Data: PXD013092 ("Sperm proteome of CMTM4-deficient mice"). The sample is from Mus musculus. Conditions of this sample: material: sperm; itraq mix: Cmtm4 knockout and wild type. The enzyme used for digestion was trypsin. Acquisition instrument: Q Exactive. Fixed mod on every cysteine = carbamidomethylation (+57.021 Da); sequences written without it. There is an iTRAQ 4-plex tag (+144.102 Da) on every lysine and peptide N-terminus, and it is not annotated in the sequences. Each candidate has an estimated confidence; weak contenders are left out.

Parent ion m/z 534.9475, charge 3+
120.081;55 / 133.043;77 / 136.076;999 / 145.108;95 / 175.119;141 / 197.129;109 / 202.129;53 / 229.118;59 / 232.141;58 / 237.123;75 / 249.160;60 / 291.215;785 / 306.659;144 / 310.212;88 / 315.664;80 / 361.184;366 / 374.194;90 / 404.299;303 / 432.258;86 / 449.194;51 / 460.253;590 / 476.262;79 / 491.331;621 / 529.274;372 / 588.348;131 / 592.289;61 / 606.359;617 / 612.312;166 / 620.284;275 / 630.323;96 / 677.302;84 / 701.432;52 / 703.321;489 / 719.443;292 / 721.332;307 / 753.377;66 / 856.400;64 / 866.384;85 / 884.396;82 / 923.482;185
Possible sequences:
1. SEVCTYLDSLK	0.99
Modifications: only the fixed ones
Theoretical neutral mass: 1601.8214 Da
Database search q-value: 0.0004
Termini: one end was not made by the enzyme
Assignments: imm C(cam) = 133.04, imm Y = 136.08, tag ion = 145.11, internal-EV = 229.12, b1 = 232.14, y1 = 291.22, b2 = 361.18, y2 = 404.30, a3 = 432.26, b3 = 460.25, y3 = 491.33, p-NH3³⁺ = 529.27, y4-H2O = 588.35, a4 = 592.29, y4 = 606.36, b4 = 620.28, y5-H2O = 701.43, b5-H2O = 703.32, y5 = 719.44, b5 = 721.33, a6 = 856.40, b6-H2O = 866.38, b6 = 884.40